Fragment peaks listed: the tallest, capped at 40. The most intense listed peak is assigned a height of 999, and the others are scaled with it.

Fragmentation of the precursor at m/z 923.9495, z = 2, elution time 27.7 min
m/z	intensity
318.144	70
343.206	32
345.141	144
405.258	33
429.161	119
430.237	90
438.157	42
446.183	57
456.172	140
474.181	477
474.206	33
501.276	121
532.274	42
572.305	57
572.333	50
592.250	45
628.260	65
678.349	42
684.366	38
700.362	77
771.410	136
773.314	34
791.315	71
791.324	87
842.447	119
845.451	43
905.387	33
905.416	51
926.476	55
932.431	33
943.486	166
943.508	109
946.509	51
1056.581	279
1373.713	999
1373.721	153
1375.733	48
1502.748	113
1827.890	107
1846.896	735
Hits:
* GSAQ[Deamidated]EPGYLTAAQAASAPR | 90%
Chemical formula: C78H123N23O29
Precursor error: -0.7 ppm
Share of listed intensity explained: 62%
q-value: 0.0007
Taxon: Caulobacter vibrioides
Measured neutral mass: 1845.884 Da
Residues the ladder does not order: G1-Q4, P6-G7, A17-R19
Fragment assignments:
| m/z | ion |
|---|---|
| 1846.90 | precursor |
| 474.18 | b_5 |
| 1056.58 | y_11 |
| 943.49 | y_10 |
| 1373.72 | y_14 |
| 345.14 | b_4 |
| 456.17 | b_5-18 |
| 771.41 | y_8 |
| 501.28 | y_5 |
| 842.45 | y_9 |
| 1502.75 | y_15 |
| 430.24 | y_4 |
| 791.32 | b_8 |
| 700.36 | y_7 |
| 318.14 | PGY internal |
| 628.26 | b_7 |
| 572.31 | y_6 |
| 926.48 | y_10-17 |
| 532.27 | PGYLT internal |
| 678.35 | y_14-18^2+ |
| 773.31 | b_8-18 |
| 343.21 | y_3 |

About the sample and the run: Sample origin: Caulobacter vibrioides NA1000. Recorded for this sample: strain: NA1000; medium: PYE. Protease used: trypsin. MS/MS acquired on timsTOF Pro.